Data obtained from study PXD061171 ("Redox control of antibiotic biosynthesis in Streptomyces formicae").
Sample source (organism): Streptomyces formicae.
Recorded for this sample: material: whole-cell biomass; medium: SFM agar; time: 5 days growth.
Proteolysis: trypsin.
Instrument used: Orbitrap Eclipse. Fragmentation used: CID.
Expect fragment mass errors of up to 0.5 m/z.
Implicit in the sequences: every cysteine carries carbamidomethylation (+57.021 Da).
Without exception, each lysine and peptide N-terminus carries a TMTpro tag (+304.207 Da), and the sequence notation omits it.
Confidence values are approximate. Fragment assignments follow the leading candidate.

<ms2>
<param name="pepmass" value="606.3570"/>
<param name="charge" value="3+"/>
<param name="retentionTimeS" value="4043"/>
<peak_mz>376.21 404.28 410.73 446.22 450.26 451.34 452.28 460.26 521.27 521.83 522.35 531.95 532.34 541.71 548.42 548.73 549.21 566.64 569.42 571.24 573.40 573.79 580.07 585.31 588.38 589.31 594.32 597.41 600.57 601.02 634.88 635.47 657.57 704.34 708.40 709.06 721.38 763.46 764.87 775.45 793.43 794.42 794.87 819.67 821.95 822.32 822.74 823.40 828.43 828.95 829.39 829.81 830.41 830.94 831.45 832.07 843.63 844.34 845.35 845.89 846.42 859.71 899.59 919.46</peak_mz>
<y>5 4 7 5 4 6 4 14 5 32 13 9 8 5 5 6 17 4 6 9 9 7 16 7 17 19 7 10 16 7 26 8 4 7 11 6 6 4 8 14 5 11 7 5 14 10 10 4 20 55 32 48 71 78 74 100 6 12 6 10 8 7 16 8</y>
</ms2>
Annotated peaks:
y4+ 549.21
y6+ 775.45
y9++ 721.38
b1+ 376.21
b4++ 521.83
b6++ 634.88
b7++ 708.40
b9++ 821.95
precursor-H2O+++ 600.57
Peptide candidates:
1) ASFKPEFLNR (confidence 0.90)
PTMs: only the fixed ones; Chemical formula: C72[13C]14H135N17[15N]4O21; Monoisotopic mass: 1816.0492 Da; Backbone bonds with an ion: 5 of 9; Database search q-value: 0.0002; Protein match: Chaperone protein ClpB (clpB, A0A291QCB4); Observed mass: 1816.049 Da